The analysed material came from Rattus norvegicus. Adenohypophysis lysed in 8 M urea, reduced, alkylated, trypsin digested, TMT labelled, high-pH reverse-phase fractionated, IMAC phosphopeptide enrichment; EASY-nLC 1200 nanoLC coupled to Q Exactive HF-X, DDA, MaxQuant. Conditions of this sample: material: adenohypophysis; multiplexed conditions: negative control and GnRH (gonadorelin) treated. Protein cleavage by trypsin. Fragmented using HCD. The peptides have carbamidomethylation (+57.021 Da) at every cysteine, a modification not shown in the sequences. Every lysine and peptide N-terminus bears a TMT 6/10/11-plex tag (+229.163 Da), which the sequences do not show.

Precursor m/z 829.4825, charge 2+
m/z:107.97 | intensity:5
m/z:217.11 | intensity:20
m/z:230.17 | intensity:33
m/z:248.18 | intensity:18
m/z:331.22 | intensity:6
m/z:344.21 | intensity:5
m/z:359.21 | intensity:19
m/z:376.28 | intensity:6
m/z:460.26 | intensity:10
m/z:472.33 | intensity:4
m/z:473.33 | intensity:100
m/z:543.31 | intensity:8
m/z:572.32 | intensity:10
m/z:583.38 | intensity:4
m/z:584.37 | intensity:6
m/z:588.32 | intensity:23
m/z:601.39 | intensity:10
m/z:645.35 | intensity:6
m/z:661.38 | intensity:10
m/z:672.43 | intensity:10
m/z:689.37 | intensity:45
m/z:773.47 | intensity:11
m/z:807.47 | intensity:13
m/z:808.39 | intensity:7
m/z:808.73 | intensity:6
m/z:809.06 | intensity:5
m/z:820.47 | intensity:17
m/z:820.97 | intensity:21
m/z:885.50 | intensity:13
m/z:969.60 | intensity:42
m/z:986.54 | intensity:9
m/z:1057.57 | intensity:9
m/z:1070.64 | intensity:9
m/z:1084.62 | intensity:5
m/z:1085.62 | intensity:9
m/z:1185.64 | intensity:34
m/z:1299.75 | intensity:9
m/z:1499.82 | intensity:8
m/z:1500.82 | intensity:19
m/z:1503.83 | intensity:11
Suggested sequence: ETQTPVTAQPK
Conf.: near certain
PTMs: only the fixed ones
Monoisotopic mass: 1656.9452 Da
Error: +3.1 ppm
Bond coverage: 9 of 10
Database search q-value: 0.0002
Organism: Rattus norvegicus
Neutral mass: 1656.950 Da
Annotated peaks: intact tag at 230.17 | a1 at 331.22 | b1 at 359.21 | y1 at 376.28 | b2 at 460.26 | y2 at 473.33 | y3-H2O at 583.38 | y3-NH3 at 584.37 | b3 at 588.32 | y3 at 601.39 | a4 at 661.38 | y4 at 672.43 | b4 at 689.37 | y5 at 773.47 | prec-H2O^2+ at 820.47 | prec-NH3^2+ at 820.97 | b6 at 885.50 | y7 at 969.60 | b7 at 986.54 | b8 at 1057.57 | y8 at 1070.64 | b9 at 1185.64 | y10 at 1299.75